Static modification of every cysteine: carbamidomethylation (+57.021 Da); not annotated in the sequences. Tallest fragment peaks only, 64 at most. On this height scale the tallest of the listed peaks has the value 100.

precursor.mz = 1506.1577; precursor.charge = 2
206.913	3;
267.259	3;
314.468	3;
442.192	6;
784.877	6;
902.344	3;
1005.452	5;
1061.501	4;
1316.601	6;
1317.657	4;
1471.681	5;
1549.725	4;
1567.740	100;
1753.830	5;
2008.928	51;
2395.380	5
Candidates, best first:
1) TAEANDNGETPGTGEPPGPGTGSATEEGGTRP 60%
Neutral mass: 3010.301 Da
Fragment annotation:
442.192 → int(PGTGE)
902.344 → b9
1061.501 → y11
1316.601 → y14
1549.725 → y17-H2O
1567.740 → y17
1753.830 → y19
2008.928 → y22

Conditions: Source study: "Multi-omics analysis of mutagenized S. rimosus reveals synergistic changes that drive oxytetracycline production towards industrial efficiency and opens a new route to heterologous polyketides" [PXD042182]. The sample comes from Streptomyces rimosus subsp. rimosus. Recorded for this sample: material: cells. Cleaved with trypsin. Mass spectrometer: Q Exactive HF. Charge deconvolution was applied to those fragments whose charge was readable.